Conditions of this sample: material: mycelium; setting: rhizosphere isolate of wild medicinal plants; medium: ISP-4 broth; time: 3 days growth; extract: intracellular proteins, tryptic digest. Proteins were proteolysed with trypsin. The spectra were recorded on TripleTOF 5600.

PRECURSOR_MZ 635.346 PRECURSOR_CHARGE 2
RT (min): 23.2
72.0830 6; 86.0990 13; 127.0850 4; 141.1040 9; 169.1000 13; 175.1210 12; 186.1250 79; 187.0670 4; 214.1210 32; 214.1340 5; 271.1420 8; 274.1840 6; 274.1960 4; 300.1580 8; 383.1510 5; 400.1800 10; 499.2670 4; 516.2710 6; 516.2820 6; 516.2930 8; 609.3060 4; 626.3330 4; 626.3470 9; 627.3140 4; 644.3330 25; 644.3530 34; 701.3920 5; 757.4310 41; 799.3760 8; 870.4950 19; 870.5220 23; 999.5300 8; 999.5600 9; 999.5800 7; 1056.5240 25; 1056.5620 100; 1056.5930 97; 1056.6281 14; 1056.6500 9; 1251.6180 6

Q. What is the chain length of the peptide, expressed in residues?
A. It contains 11 residues.

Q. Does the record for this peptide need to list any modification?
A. None.

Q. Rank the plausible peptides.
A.
* NVGELIQNQVR (confidence 0.99)

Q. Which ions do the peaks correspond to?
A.
m/z 72.0830: imm. V
m/z 86.0990: imm. L/I
m/z 175.1210: y1
m/z 186.1250: a2
m/z 214.1210: b2
m/z 271.1420: b3
m/z 274.1840: y2
m/z 300.1580: int. GEL
m/z 383.1510: b4-NH3
m/z 400.1800: b4
m/z 499.2670: y4-NH3
m/z 516.2930: y4
m/z 626.3470: b6
m/z 627.3140: y5-NH3
m/z 644.3530: y5
m/z 757.4310: y6
m/z 870.5220: y7
m/z 999.5600: y8
m/z 1056.5930: y9

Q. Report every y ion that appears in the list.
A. y1, y2, y4, y5, y6, y7, y8 and y9.

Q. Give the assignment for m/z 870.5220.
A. m/z 870.5220 is labelled y7, which refers to the last 7 residues (LIQNQVR), charge 1+.

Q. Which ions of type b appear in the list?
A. b2, b3, b4 and b6.